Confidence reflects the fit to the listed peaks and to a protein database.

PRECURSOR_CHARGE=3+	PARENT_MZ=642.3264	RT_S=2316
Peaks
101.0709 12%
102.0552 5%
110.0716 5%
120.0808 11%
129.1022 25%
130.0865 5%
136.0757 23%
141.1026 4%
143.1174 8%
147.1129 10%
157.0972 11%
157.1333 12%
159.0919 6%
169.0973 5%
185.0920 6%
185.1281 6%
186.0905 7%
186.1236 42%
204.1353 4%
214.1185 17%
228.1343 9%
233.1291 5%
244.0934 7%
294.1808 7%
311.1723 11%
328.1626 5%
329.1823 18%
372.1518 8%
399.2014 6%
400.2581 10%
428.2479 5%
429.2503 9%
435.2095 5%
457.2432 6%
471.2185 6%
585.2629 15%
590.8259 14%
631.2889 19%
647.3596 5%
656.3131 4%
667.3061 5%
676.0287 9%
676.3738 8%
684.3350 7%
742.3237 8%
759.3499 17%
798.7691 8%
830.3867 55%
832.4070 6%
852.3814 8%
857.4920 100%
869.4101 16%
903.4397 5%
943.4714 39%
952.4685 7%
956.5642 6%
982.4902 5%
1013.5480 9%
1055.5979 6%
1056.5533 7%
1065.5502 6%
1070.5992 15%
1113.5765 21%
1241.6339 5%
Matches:
1) NVNAGEVQGLLAQC[Propionamide]YFK [fairly confident]
Mods: propionamide on C14
Formula: C85H133N23O26S
Calculated monoisotopic mass: 1923.9513 Da
Bond coverage: 14 of 16
From protein: Tetratricopeptide TPR_2 repeat protein (Amuc_0544, B2UP12)
Residues: 153-169
Stretches of unproven order: N1-V2, G5-E6
Ion assignments:
  830.3867 y6
  186.1236 a2
  943.4714 y7
  129.1022 y1-H2O
  136.0757 imm Y
  1113.5765 y9
  631.2889 y4
  759.3499 y5
  214.1185 b2
  869.4101 b9
  585.2629 b6
  157.1333 int LA-CO
  101.0709 imm Q
  120.0808 imm F
  147.1129 y1
  228.1343 int VQ
  372.1518 int NAGE
  742.3237 y5-NH3
  852.3814 b9-NH3
  684.3350 b7
  294.1808 y2
  1056.5533 y8
  457.2432 y3
  185.1281 int LA
  399.2014 b4
  102.0552 imm E
  328.1626 b3
  982.4902 b10
  1241.6339 y10
  130.0865 y1-NH3
  667.3061 b7-NH3

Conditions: Species: Akkermansia muciniphila ATCC BAA-835. Sample conditions: strain: MucT (ATCC BAA-835); material: cells; medium: basal medium; treatment: vehicle control; time: 21 h. Digested with trypsin. Fragmentation was carried out by HCD, with Orbitrap Exploris 480 as the instrument.